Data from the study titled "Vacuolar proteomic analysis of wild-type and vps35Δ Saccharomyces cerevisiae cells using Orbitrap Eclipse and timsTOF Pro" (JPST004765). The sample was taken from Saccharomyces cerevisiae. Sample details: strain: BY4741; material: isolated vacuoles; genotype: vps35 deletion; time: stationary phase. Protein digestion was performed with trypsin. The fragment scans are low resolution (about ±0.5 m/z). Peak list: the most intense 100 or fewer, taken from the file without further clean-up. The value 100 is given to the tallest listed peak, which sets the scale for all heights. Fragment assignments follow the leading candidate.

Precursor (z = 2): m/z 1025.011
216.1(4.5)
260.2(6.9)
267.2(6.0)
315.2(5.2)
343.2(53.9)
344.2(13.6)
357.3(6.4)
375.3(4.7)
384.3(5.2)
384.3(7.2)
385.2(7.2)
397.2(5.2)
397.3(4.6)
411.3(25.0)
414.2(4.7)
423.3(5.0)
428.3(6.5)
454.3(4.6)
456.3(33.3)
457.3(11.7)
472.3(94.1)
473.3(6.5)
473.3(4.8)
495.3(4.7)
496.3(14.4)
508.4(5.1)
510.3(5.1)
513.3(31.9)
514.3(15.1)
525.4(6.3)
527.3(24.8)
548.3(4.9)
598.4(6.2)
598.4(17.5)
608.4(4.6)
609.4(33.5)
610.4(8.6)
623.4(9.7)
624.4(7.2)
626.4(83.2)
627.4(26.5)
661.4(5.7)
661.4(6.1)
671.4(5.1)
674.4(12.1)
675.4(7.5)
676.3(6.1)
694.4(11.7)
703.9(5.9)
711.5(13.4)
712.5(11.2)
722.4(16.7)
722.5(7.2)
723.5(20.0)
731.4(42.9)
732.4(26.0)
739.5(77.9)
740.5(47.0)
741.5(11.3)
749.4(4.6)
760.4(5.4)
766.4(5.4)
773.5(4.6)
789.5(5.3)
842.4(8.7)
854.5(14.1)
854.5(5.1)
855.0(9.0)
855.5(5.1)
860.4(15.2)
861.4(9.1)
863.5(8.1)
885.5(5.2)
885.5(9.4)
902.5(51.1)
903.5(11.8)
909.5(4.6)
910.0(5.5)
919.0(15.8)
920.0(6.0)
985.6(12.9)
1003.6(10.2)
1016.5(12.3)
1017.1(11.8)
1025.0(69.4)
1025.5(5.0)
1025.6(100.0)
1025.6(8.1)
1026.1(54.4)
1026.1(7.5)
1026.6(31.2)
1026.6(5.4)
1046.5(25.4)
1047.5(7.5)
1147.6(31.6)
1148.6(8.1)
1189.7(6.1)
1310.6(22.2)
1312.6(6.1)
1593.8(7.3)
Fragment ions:
260.2,y2
375.3,y3
472.3,y4
674.4,y6
731.4,y7
860.4,y8
1046.5,y9
1147.6,y10
1310.6,y11
1593.8,y14
343.2,b3
456.3,b4
513.3,b5
626.4,b6
739.5,b7
902.5,b8
1003.6,b9
1189.7,b10
357.3,y3-H2O
454.3,y4-H2O
842.4,y8-H2O
495.3,b5-H2O
496.3,b5-NH3
608.4,b6-H2O
609.4,b6-NH3
722.4,b7-NH3
885.5,b8-NH3
985.6,b9-H2O
315.2,a3
428.3,a4
598.4,a6
711.5,a7
457.3,b4 M+1
473.3,y4 M+1
610.4,b6-NH3 M+1
627.4,b6 M+1
732.4,y7 M+1
740.5,b7 M+1
861.4,y8 M+1
903.5,b8 M+1
1047.5,y9 M+1
1148.6,y10 M+1
Proposed sequence: VNELGLLYTWEGSDPDLK
Confidence: near certain, 99%
Mods: none | Formula: C93H141N21O31 | Theoretical neutral mass: 2048.0102 Da | Matched intensity: 57% | Bonds covered: 13 of 17 | Source protein: Carboxypeptidase S (CPS1, P27614) | Residues: 144-161 | Neutral mass: 2048.007 Da